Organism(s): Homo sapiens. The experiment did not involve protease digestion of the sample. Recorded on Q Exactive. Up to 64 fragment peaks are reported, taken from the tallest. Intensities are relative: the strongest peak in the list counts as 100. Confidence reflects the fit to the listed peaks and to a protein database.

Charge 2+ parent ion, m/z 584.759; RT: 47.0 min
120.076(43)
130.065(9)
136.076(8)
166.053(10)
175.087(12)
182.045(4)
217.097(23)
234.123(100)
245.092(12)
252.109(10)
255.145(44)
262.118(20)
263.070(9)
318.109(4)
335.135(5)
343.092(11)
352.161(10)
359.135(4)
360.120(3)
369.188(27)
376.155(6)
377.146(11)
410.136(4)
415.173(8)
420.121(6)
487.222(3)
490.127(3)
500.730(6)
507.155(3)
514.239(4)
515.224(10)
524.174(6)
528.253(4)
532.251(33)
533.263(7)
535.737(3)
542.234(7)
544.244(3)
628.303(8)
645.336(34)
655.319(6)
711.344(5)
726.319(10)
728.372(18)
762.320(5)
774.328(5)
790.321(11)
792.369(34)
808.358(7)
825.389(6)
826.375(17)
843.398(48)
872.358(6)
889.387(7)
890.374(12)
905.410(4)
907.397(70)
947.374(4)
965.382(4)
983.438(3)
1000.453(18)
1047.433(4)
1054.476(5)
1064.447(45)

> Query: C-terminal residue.
Valine, written V.

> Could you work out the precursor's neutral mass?
Evaluating 2 × (m/z − 1.00728) gives 1167.503 Da.

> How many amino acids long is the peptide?
The peptide has 9 residues.

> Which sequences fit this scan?
NFDM[Oxidation]LYNHV (99%)

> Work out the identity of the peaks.
136.076 [imm Y] | 234.123 [a2+] | 245.092 [b2-NH3+] | 252.109 [int NH] | 255.145 [y2+] | 262.118 [b2+] | 263.070 [int DM[Oxidation]] | 352.161 [y3-NH3+] | 359.135 [b3-H2O+] | 360.120 [b3-NH3+] | 369.188 [y3+] | 376.155 [int DM[Oxidation]L] | 377.146 [b3+] | 410.136 [int FDM[Oxidation]] | 415.173 [int YNH] | 507.155 [b4-NH3+] | 514.239 [y4-H2O+] | 515.224 [y4-NH3+] | 528.253 [int LYNH] | 532.251 [y4+] | 628.303 [y5-NH3+] | 645.336 [y5+] | 728.372 [y6-CH4SO+] | 792.369 [y6+] | 843.398 [y7-CH4SO+] | 889.387 [y7-H2O+] | 890.374 [y7-NH3+] | 907.397 [y7+]